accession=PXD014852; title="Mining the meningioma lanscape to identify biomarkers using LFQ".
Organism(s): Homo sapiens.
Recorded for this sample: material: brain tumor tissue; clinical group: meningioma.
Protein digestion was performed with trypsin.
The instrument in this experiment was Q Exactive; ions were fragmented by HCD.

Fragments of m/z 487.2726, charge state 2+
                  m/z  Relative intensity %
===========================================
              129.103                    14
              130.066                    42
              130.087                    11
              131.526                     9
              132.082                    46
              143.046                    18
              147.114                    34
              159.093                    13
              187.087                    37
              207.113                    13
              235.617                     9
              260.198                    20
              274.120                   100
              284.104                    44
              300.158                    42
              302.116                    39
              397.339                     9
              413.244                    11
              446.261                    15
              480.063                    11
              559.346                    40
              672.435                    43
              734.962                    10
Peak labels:
ion	m/z
y1 +K	147.114
y2 +I	260.198
y4 +GE	446.261
y5 +L	559.346
y6 +I	672.435
b2 +DW	302.116
y1-H2O	129.103
y1-NH3	130.087
b2-H2O	284.104
a2	274.120
int(LGE)	300.158
int(ILGE)	413.244
immonium W	159.093
Candidate: DWILGEIK, very strong, 99%
Modified residues: none; Calculated monoisotopic mass: 972.5280 Da; Intensity explained: 67%; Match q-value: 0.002; Source protein: NADH dehydrogenase [ubiquinone] flavoprotein 1, mitochondrial (NDUFV1, P49821); Position in protein: 74-81; Species: Homo sapiens; Neutral mass: 972.531 Da; Residues the ladder does not order: D1-W2, G5-E6